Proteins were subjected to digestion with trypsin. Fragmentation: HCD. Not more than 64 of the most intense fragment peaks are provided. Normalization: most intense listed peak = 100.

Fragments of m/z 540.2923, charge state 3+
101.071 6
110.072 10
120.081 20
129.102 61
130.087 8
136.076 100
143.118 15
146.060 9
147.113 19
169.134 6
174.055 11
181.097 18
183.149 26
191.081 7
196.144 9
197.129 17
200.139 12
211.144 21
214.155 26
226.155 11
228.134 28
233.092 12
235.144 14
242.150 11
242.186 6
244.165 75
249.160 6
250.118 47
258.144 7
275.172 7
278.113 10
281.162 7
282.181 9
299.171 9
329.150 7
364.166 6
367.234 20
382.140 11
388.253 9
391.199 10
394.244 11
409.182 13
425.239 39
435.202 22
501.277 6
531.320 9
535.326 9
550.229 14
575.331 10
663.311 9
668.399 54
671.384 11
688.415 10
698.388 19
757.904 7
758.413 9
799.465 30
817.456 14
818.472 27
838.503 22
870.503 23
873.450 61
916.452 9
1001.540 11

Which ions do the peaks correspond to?
- 147.113: y1
- 364.166: y3
- 435.202: y4
- 550.229: y5
- 663.311: y6
- 873.450: y8
- 1001.540: y9
- 501.277: y9 2+
- 671.384: y12 2+
- 278.113: b2
- 391.199: b3
- 535.326: b9 2+
- 129.102: y1-H2O
- 130.087: y1-NH3
- 250.118: a2
- 136.076: imm. Y

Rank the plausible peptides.
NYLNIKPLLDAGC(+57.02)K, confident

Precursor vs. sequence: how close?
Expected m/z 540.2922; deviation +0.1 ppm.

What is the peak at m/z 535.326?
The signal at m/z 535.326 is annotated b9 2+: the first 9 residues (NYLNIKPLL), charge 2+.

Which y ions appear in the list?
y1, y3, y4, y5, y6, y8, y9 and y12.

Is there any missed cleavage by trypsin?
None were missed.